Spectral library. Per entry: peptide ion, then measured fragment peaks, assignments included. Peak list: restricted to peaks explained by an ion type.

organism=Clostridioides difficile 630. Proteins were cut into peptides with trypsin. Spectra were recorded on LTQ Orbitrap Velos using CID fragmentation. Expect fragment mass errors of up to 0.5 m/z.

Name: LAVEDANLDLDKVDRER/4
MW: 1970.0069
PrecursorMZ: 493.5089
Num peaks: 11
185.06 4 b2
482.18 3 y12+++
520.57 5 y13+++
557.55 10 y14-H2O+++
563.54 13 y14+++
573.27 2 y9++
596.55 100 y15+++
620.26 20 y16+++
780.13 8 y13++
785.50 2 y6-NH3
844.67 4 y14++
Posterior probability: 99%

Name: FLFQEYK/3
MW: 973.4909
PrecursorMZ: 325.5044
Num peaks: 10
147.05 6 y1
261.18 84 b2
284.21 14 y4++
319.54 45 p-H2O+++
348.73 31 y5-H2O++
357.67 66 y5++
408.23 100 b3
409.23 13 b3 M+1
567.36 29 y4
568.40 6 y4 M+1
Posterior probability: 85%